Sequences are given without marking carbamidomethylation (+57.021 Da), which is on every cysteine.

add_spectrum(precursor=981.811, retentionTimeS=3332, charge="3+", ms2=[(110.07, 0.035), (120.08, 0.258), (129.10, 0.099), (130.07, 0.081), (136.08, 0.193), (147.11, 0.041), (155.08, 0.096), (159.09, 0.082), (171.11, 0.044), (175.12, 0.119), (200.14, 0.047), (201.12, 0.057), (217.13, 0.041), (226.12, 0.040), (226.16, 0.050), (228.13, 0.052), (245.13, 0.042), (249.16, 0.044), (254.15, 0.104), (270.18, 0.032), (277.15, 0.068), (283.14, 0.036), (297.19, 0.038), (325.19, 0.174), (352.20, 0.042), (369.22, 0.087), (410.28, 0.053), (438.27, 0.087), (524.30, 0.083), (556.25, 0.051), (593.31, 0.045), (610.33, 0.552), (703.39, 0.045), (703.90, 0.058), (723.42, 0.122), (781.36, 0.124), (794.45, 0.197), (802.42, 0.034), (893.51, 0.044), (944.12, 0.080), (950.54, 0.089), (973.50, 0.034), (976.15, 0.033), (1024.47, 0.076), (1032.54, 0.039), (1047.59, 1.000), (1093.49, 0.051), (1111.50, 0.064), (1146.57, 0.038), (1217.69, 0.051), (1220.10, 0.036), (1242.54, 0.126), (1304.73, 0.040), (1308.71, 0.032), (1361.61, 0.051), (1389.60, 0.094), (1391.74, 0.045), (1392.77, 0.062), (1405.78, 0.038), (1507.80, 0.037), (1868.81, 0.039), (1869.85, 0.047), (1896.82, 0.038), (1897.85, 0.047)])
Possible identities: {"AGFRFSDGWSMFYSSGLPGVALPGSPPR": "99%"}
Elemental formula: C136H195N35O37S
Calculated mass: 2942.4174 Da
Share of listed intensity explained: 74%
Cleavages seen: 15 of 27
Neutral mass: 2942.411 Da
Order not shown by the fragments: A1-D7, G8-W9, Y13-S14, G16-L17, P23-S25
Ion assignments: immonium F 120.08; immonium Y 136.08; int. PG 155.08; immonium W 159.09; int. GL 171.11; y1 175.12; int. GVA 228.13; int. PGV 254.15; int. GLPG 325.19; y3-NH3 352.20; y3 369.22; int. PGVAL 438.27; y11++ 524.30; b10++ 556.25; y6-NH3 593.31; y6 610.33; y7 723.42; b7 781.36; y8 794.45; y9 893.51; y10 950.54; parent-NH3+++ 976.15; b9 1024.47; y11 1047.59; b10-H2O 1093.49; b10 1111.50; y13 1217.69; b11 1242.54; y14 1304.73; a12 1361.61; b12 1389.60; b17 1896.82

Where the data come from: Sample details: run type: standard. Ions fragmented via HCD. The sample consists of synthetic peptides.